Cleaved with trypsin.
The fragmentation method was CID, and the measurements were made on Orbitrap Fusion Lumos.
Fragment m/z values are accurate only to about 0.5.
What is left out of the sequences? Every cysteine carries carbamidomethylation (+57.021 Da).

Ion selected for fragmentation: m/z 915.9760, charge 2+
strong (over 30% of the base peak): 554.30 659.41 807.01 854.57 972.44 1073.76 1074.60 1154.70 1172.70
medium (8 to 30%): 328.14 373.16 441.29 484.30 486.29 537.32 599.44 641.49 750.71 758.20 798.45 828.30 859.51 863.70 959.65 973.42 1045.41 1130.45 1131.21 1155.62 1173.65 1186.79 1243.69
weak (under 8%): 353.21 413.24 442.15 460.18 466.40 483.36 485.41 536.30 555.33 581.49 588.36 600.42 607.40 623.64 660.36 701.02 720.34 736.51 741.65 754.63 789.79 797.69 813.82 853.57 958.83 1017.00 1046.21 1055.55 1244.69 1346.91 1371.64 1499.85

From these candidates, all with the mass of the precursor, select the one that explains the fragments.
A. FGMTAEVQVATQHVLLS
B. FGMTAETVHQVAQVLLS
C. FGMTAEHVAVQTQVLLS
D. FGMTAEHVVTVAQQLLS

Choice D, FGMTAEHVVTVAQQLLS.

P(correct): 99%
Peaks accounted for: y4 (460.18); b10²⁺ (537.32); y5 (588.36); y6-H2O (641.49); y6 (659.41); y6 isotope (660.36); b14²⁺ (750.71); b15²⁺ (807.01); y8 (859.51); b16²⁺ (863.70); b9 (972.44); b9 isotope (973.42); b10-H2O (1055.55); b11-H2O (1154.70); b11-H2O isotope (1155.62); b11 (1172.70); b11 isotope (1173.65); b12 (1243.69); b12 isotope (1244.69); b13 (1371.64); b14 (1499.85)